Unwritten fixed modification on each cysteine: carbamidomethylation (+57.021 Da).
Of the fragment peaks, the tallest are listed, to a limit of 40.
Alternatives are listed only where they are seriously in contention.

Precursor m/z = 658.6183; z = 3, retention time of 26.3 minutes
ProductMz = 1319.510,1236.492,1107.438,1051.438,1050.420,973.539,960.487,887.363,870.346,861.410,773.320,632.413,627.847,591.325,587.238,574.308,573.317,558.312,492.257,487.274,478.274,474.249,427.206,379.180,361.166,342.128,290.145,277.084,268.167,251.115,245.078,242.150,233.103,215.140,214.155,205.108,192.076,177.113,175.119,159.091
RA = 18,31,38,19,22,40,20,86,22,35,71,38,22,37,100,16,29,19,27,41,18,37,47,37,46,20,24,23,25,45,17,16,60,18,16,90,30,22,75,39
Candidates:
1. (ac)-AHQLVM(ox)EGYNWCHDR, 90%
Formula: C84H120N26O26S2 | Theoretical neutral mass: 1972.8309 Da | Matched intensity: 63% | Backbone bonds with an ion: 12 of 14 | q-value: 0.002 | Neutral mass: 1972.833 Da
Peak assignments:
159.09: W immonium
175.12: y1
214.16: QL-CO internal
233.10: b2-H2O
242.15: QL internal
251.12: b2
277.08: M(ox)E internal
290.15: y2
361.17: b3-H2O
427.21: y3
474.25: b4-H2O
492.26: b4
573.32: b5-H2O
574.31: b5-NH3
587.24: y4
591.33: b5
773.32: y5
870.35: y6-NH3
887.36: y6
1050.42: y7
1107.44: y8
1236.49: y9

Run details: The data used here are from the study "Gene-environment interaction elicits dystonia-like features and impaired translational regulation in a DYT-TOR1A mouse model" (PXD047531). Origin (species): Mus musculus. Experimental condition: material: cerebral cortex; treatment: naive (no nerve injury); fraction: 5. Digestion was done with trypsin. Spectra from Orbitrap Fusion, fragmentation method HCD.